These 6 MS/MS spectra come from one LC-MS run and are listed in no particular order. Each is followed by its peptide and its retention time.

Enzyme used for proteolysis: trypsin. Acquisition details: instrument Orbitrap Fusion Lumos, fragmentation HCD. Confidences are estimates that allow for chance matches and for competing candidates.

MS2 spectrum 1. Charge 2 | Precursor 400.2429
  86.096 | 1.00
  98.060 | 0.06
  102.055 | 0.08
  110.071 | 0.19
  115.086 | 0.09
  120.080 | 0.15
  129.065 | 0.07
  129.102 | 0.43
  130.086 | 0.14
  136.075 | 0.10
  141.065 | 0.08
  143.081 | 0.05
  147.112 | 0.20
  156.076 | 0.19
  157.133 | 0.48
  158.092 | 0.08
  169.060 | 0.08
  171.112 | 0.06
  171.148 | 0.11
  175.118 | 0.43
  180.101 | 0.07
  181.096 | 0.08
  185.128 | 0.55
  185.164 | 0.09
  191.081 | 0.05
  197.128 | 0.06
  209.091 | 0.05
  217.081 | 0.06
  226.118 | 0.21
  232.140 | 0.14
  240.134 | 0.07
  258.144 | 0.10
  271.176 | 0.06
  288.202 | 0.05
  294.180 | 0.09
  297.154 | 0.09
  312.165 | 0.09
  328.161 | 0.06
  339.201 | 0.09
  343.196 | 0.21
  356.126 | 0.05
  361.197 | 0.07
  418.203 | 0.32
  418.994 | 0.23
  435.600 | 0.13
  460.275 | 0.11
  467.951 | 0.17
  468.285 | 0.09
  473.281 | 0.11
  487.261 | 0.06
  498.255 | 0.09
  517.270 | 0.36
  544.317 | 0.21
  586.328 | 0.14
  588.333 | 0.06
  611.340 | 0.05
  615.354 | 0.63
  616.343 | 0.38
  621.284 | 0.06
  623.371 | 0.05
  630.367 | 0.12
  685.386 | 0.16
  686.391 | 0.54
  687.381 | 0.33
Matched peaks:
175.12  y1 +R
288.20  y2 +L
473.28  y4 +NA
544.32  y5 +A
615.35  y6 +A
686.39  y7 +A
185.13  b2 +IA
158.09  y1-NH3
271.18  y2-NH3
157.13  a2
328.16  int(AAAN)
86.10  Imm-L/I
Suggested sequence: IAAANALR (prob. 99%)
RT: 20.7 min

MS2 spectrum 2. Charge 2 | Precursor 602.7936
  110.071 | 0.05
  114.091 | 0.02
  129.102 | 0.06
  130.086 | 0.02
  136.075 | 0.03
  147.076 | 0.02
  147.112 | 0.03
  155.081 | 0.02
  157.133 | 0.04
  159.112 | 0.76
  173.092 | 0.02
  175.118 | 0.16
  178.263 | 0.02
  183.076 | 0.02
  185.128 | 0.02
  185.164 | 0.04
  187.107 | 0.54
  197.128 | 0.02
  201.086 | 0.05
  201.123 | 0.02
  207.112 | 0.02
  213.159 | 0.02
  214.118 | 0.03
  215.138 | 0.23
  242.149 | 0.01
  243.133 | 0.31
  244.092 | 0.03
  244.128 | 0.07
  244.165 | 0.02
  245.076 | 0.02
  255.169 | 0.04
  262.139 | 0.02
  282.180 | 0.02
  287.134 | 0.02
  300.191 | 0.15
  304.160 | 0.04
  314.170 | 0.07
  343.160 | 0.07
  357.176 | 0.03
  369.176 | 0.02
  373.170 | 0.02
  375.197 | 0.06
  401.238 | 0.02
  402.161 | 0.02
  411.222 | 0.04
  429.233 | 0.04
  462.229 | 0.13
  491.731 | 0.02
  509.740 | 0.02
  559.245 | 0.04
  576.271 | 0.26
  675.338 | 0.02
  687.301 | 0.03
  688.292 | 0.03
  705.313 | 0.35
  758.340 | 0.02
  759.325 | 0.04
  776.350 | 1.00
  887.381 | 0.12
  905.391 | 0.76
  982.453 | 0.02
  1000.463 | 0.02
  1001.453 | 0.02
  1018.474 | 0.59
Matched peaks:
175.12  y1 +R
304.16  y2 +E
375.20  y3 +A
462.23  y4 +S
576.27  y5 +N
705.31  y6 +E
776.35  y7 +A
905.39  y8 +E
1018.47  y9 +L
509.74  y9++
187.11  b2 +SV
300.19  b3 +L
429.23  b4 +E
287.13  y2-NH3
559.25  y5-NH3
687.30  y6-H2O
688.29  y6-NH3
758.34  y7-H2O
759.33  y7-NH3
887.38  y8-H2O
1000.46  y9-H2O
1001.45  y9-NH3
282.18  b3-H2O
411.22  b4-H2O
159.11  a2
401.24  a4
173.09  int(EA-CO)
183.08  int(EA-H2O)
185.16  int(VL-CO)
201.09  int(EA)
213.16  int(VL)
215.14  int(LE-CO)
243.13  int(LE)
244.09  int(EN)
314.17  int(LEA)
402.16  int(AENS)
Suggested sequence: SVLEAENSAER (prob. 99%)
RT: 20.0 min

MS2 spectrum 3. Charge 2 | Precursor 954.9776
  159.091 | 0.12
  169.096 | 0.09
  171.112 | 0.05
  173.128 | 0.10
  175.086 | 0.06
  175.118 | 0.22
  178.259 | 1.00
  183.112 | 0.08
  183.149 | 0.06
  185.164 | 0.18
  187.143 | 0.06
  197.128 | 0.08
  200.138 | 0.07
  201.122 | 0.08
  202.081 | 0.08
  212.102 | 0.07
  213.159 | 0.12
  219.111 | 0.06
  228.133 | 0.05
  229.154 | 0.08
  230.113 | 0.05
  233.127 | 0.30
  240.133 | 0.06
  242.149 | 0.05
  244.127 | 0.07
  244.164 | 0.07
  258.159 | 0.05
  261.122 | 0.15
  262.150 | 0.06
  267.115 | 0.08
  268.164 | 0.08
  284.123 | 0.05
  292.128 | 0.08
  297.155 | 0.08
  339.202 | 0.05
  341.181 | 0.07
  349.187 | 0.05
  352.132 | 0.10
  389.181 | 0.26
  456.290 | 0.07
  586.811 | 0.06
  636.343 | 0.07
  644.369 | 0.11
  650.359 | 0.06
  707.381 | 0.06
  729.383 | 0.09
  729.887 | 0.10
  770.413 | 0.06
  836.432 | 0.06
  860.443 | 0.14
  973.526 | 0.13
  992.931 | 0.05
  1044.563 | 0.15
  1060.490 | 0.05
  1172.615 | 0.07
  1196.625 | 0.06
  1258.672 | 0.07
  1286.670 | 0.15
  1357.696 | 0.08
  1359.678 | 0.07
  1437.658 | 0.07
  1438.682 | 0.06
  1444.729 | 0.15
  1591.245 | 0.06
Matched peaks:
175.12  y1 +R
644.37  y5
860.44  y7 +TD
973.53  y8 +I
1044.56  y9 +A
1172.62  y10 +Q
586.81  y10++
1286.67  y11 +N
1357.70  y12 +A
1444.73  y13 +S
352.13  b3 +YMG
770.41  y14-H2O++
267.12  a2
389.18  int(MGLS)
Suggested sequence: YMGLSANQAITDIQLDR (prob. 99%)
RT: 40.1 min

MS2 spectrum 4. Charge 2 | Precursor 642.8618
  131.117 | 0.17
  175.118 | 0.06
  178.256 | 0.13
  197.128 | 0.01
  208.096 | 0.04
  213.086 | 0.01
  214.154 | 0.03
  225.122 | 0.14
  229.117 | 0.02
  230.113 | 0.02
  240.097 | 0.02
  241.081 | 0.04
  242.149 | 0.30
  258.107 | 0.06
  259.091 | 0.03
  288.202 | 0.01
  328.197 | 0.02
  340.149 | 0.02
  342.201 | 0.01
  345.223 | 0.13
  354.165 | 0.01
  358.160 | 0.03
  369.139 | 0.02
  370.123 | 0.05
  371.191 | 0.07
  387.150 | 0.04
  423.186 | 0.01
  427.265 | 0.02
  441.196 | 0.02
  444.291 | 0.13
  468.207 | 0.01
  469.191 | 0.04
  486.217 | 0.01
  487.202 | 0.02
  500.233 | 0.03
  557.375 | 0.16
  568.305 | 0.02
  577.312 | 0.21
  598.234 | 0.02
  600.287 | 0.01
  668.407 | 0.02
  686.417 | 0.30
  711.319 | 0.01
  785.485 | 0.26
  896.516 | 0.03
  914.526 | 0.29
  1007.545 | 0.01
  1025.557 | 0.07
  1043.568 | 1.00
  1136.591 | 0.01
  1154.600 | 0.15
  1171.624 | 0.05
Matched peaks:
175.12  y1 +R
288.20  y2 +L
345.22  y3 +G
444.29  y4 +V
557.38  y5 +I
686.42  y6 +E
785.49  y7 +V
914.53  y8 +E
1043.57  y9 +E
1171.62  y10 +Q
242.15  b2 +IQ
371.19  b3 +E
500.23  b4 +E
328.20  y3-NH3
427.27  y4-NH3
668.41  y6-H2O
896.52  y8-H2O
1025.56  y9-H2O
1154.60  y10-NH3
577.31  y10-H2O++
225.12  b2-NH3
354.17  b3-NH3
711.32  b6-NH3
214.15  a2
229.12  int(EV)
230.11  int(QE-CO)
240.10  int(QE-H2O)
241.08  int(EE-H2O)
258.11  int(QE)
259.09  int(EE)
340.15  int(EEV-H2O)
342.20  int(VEI)
358.16  int(EEV)
369.14  int(QEE-H2O)
387.15  int(QEE)
486.22  int(QEEV)
487.20  int(EEVE)
Suggested sequence: IQEEVEIVGLR (prob. 99%)
RT: 34.9 min

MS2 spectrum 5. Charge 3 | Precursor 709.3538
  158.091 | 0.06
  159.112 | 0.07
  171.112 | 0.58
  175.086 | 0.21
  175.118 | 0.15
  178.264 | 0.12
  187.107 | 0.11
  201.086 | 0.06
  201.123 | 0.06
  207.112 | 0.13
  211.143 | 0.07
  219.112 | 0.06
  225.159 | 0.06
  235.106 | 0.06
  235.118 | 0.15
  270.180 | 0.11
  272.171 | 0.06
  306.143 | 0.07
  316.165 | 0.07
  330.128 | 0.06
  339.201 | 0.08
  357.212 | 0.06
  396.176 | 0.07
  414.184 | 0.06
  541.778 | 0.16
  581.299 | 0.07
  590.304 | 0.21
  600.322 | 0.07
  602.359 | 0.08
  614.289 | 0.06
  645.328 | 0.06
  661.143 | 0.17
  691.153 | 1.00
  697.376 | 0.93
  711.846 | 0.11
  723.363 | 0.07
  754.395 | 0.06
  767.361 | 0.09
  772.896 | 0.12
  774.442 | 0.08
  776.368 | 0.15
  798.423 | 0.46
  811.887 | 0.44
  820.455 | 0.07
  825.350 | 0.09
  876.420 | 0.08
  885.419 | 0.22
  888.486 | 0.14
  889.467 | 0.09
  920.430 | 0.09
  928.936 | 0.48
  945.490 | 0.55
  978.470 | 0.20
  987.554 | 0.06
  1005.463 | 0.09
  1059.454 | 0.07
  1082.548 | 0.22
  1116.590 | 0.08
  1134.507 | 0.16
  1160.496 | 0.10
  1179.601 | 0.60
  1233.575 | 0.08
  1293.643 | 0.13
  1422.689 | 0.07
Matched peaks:
175.12  y1 +R
600.32  y5
697.38  y6 +P
798.42  y7 +T
945.49  y8 +F
1082.55  y9 +H
541.78  y9++
1179.60  y10 +P
590.30  y10++
1293.64  y11 +N
1422.69  y12 +E
711.85  y12++
776.37  y13++ +E
811.89  y14++ +A
885.42  y15++ +F
928.94  y16++ +S
978.47  y17++ +V
171.11  b2 +AV
270.18  b3 +V
357.21  b4 +S
158.09  y1-NH3
581.30  y10-H2O++
767.36  y13-H2O++
876.42  y15-H2O++
920.43  y16-NH3++
339.20  b4-H2O
159.11  int(VS-CO)
187.11  int(VS)
201.09  int(AE)
207.11  int(SF-CO)
219.11  int(FA)
235.11  int(SF)
235.12  int(PH)
306.14  int(SFA)
330.13  int(AEE)
Suggested sequence: AVVSFAEENPHFTPPAAWR (prob. 99%)
RT: 37.7 min

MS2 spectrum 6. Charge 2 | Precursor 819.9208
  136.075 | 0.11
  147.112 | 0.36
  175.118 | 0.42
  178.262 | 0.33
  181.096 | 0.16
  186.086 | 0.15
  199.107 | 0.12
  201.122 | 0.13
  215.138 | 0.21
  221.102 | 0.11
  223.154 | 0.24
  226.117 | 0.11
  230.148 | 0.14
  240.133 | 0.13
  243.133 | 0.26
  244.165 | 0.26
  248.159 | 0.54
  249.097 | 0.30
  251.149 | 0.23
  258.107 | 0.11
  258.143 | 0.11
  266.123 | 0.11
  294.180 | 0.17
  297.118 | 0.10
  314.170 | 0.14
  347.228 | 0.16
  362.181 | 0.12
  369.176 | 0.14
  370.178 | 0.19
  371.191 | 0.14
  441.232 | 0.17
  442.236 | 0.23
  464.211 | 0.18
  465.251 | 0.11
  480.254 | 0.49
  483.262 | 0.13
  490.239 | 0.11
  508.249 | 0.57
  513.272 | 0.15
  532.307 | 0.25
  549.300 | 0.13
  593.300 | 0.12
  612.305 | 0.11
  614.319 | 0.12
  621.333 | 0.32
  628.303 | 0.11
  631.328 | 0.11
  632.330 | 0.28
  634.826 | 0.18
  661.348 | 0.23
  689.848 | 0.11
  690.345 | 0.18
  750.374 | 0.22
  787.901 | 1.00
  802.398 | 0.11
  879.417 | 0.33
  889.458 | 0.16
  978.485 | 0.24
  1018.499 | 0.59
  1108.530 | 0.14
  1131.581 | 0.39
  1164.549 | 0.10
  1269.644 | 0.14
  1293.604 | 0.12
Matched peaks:
147.11  y1 +K
248.16  y2 +T
347.23  y3 +V
532.31  y5 +GQ
661.35  y6 +E
889.46  y8 +EV
1018.50  y9 +E
1131.58  y10 +I
634.83  y11++ +H
243.13  b2 +LE
371.19  b3 +Q
508.25  b4 +H
621.33  b5 +I
750.37  b6 +E
879.42  b7 +E
978.49  b8 +V
1164.55  b10 +EG
230.15  y2-H2O
689.85  y12-H2O++
690.35  y12-NH3++
490.24  b4-H2O
215.14  a2
480.25  a4
186.09  int(GQ)
201.12  int(VT)
223.15  int(HI-CO)
251.15  int(HI)
258.11  int(EQ)
266.12  int(QH)
Suggested sequence: LEQHIEEVEGQVTK (prob. 99%)
RT: 22.8 min